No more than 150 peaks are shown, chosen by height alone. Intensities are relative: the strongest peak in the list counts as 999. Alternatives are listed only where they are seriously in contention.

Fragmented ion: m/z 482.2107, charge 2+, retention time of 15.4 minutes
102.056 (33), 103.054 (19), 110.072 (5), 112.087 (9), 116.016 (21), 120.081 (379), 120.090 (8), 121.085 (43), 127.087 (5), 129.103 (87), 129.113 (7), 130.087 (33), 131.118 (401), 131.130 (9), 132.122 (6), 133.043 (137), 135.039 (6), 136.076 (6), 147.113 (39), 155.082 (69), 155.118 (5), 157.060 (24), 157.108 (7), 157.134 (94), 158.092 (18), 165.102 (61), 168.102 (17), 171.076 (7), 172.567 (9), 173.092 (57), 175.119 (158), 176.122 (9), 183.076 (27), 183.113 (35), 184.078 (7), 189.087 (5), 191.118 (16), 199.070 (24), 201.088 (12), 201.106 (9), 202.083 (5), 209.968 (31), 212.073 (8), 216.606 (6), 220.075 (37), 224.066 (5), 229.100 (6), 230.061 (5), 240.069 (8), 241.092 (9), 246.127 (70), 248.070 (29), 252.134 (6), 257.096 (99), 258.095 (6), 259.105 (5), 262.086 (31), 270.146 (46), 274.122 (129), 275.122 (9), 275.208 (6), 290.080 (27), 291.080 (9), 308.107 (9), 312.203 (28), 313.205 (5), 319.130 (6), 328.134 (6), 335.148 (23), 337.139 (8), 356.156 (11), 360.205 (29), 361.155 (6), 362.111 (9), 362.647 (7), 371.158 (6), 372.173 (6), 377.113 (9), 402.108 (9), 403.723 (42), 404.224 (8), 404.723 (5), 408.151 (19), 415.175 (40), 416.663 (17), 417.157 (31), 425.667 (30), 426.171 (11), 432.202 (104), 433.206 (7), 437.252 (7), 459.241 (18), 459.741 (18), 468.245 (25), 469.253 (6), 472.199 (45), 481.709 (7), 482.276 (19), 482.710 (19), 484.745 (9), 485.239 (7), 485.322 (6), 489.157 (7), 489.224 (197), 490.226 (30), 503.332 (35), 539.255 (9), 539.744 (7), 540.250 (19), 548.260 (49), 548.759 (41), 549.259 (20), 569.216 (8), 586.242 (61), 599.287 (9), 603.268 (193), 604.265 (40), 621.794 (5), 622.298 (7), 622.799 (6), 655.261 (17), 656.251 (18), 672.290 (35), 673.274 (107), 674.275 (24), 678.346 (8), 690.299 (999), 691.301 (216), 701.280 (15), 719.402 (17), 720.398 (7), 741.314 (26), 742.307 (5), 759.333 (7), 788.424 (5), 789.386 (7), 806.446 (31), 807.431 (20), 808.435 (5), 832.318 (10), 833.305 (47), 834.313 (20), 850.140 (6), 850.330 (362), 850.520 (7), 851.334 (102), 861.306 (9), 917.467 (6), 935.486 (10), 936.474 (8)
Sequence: LC(cam)SNGPC(cam)R [0.99]
Elemental formula: C36H62N14O13S2
Organism: Clostridioides difficile
Peaks accounted for:
| m/z | ion |
|---|---|
| 112.087 | immonium R-NH3 |
| 127.087 | int GP-CO |
| 129.113 | immonium R |
| 133.043 | immonium C(cam) |
| 155.082 | int GP |
| 157.108 | y1-H2O |
| 158.092 | y1-NH3 |
| 175.119 | y1 |
| 176.122 | y1 isotope |
| 202.083 | int SN |
| 220.075 | int C(cam)S-CO |
| 230.061 | int C(cam)S-H2O |
| 241.092 | int SNG-H2O |
| 246.127 | a2 |
| 248.070 | int C(cam)S |
| 259.105 | int SNG |
| 274.122 | b2 |
| 275.122 | b2 isotope |
| 335.148 | y2 |
| 337.139 | y6-NH3^2 |
| 356.156 | int SNGP |
| 361.155 | b3 |
| 362.111 | int C(cam)SN |
| 415.175 | y3-NH3 |
| 416.663 | y7-H2O^2 |
| 417.157 | y7-NH3^2 |
| 425.667 | y7^2 |
| 426.171 | y7^2 isotope |
| 432.202 | y3 |
| 433.206 | y3 isotope |
| 472.199 | y4-NH3 |
| 489.224 | y4 |
| 490.226 | y4 isotope |
| 586.242 | y5-NH3 |
| 603.268 | y5 |
| 672.290 | y6-H2O |
| 673.274 | y6-NH3 |
| 674.275 | y6-NH3 isotope |
| 690.299 | y6 |
| 691.301 | y6 isotope |
| 832.318 | y7-H2O |
| 833.305 | y7-NH3 |
| 834.313 | y7-NH3 isotope |
| 850.330 | y7 |
| 851.334 | y7 isotope |

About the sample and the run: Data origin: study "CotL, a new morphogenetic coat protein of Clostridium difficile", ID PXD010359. Organism(s): Clostridioides difficile 630. Conditions of this sample: strain: 630; material: spores; extract: total spore proteins, urea 8 M. The protease here was trypsin. The mass spectrometer used was Q Exactive HF, with HCD as the fragmentation method.